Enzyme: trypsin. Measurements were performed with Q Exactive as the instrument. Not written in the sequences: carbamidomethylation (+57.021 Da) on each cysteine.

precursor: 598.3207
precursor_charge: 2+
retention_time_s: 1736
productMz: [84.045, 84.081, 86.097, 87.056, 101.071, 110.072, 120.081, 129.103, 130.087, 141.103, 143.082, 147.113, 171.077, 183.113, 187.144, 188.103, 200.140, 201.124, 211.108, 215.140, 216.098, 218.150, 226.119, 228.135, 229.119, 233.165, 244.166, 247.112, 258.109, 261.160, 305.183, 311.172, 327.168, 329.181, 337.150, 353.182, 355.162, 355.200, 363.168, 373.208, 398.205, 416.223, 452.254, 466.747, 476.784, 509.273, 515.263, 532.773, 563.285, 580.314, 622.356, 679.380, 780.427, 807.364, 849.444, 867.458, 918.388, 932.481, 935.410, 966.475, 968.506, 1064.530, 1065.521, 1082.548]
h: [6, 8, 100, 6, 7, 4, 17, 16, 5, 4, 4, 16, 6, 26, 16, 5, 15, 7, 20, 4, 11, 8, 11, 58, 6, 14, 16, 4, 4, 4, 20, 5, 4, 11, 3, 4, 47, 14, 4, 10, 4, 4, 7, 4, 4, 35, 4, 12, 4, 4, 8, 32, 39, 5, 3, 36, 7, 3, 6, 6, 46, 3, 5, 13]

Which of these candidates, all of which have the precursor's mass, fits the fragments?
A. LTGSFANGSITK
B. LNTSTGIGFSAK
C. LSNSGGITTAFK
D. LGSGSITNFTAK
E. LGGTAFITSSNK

B

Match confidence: 0.99
Marked peaks:
84.081: imm K-NH3
86.097: imm L/I
87.056: imm N
120.081: imm F
129.103: y1-H2O
130.087: y1-NH3
147.113: y1
188.103: int(NT-CO)
200.140: a2
201.124: y2-NH3
211.108: b2-NH3
216.098: int(NT)
218.150: y2
228.135: b2
305.183: y3
311.172: b3-H2O
329.181: b3
363.168: int(GFSA)
398.205: b4-H2O
452.254: y4
509.273: y5
532.773: y11-H2O^2
622.356: y6
679.380: y7
780.427: y8
849.444: y9-H2O
867.458: y9
968.506: y10
1064.530: y11-H2O
1065.521: y11-NH3
1082.548: y11